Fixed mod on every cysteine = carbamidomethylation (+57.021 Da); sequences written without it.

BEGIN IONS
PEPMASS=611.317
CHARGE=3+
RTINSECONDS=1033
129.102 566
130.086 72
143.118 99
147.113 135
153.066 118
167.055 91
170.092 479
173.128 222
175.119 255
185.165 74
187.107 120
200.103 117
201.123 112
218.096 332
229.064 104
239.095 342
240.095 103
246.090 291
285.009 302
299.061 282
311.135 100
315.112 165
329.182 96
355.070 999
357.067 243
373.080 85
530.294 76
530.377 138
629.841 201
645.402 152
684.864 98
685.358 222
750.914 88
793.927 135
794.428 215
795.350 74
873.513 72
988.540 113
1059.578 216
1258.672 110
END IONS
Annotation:
175.119  y1
218.096  a2
229.064  b2-NH3
246.090  b2
315.112  b3-H2O
329.182  SIQ internal
530.294  y9²⁺
530.377  y4
629.841  y11²⁺
645.402  y5
684.864  y12-H2O²⁺
685.358  y12-NH3²⁺
793.927  y14²⁺
794.428  y14²⁺ iso1
873.513  y7
988.540  y8
1059.578  y9
1258.672  y11
Proposed peptide: NMSIQAQADEVDKVKR
Estimated confidence: 0.99
Calculated mass: 1830.9258 Da
Explained intensity: 38%
Cleavages seen: 8 of 15
From protein: Inosine-5'-monophosphate dehydrogenase (guaB, C7GAD8)
Position in protein: 73-88
Organism: Roseburia intestinalis
Observed mass: 1830.929 Da

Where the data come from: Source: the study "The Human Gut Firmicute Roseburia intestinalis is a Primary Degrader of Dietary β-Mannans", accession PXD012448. Sample origin: Roseburia intestinalis L1-82. Recorded for this sample: strain: L1-82; genome: PRJNA30005; medium: YCFA with 0.5% glucose; time: mid-exponential phase. The enzyme used for digestion was trypsin. Run on Q Exactive, fragmented with HCD.